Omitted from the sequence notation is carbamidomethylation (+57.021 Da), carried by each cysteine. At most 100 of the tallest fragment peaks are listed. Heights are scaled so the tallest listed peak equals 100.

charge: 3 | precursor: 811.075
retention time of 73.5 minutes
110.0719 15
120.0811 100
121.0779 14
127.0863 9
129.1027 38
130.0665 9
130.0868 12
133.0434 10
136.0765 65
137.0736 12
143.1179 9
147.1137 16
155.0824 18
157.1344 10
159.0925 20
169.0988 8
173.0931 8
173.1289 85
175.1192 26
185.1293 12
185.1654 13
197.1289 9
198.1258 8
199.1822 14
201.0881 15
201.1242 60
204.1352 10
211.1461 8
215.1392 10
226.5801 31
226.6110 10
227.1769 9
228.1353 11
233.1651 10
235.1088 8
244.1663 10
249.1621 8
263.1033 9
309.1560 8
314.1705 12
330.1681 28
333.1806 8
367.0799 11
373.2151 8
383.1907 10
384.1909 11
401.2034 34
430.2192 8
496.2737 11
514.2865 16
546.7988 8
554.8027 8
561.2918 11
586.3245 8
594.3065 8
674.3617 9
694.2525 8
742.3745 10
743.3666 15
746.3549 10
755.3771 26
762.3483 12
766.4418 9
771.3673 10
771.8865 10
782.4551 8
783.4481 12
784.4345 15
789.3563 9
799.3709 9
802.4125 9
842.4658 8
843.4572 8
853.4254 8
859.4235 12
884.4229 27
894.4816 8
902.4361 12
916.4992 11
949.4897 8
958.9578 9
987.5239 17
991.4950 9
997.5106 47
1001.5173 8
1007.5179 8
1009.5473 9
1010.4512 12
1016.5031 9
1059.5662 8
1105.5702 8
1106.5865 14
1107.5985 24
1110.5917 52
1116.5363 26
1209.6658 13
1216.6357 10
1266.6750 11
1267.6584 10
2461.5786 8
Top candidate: KETNLCLAADVGTAAELLDIADK (confidence 0.90)
PTMs: only the fixed ones
Calculated mass: 2430.2312 Da
Cleavages seen: 12 of 22
Observed mass: 2430.203 Da
Order taken from the database: K1-L5, G12-A14, E16-L17, D19-I20, A21-D22
Marked peaks: 129.1027 y1-H2O, 1116.5363 b10, 987.5239 y9, 147.1137 y1, 859.4235 b7, 130.0868 y1-NH3, 916.4992 y8, 561.2918 y5, 1216.6357 y12, 133.0434 C(cam) immonium, 746.3549 b6, 742.3745 y15-H2O²⁺, 674.3617 y6, 430.2192 b7²⁺, 586.3245 b5, 843.4572 y17²⁺, 1001.5173 b9, 333.1806 y3
Likely also present: SLEALIFDCDGVILESENLHR, charge 3, m/z 810.74; its peaks: 175.1192 y1, 201.1242 b2, 330.1681 b3, 401.2034 b4, 514.2865 b5, 755.3771 y6, 884.4229 y7, 997.5106 y8, 1110.5917 y9, 1209.6658 y10

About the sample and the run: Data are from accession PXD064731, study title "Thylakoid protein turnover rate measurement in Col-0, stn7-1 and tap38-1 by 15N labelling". In terms of species, the sample is from Arabidopsis thaliana. Sample details: strain: Col-0; genotype: wild type; treatment: 15N metabolic labelling. Digestion protease: trypsin. For these measurements the instrument was Orbitrap Exploris 240 and fragmentation was done by HCD.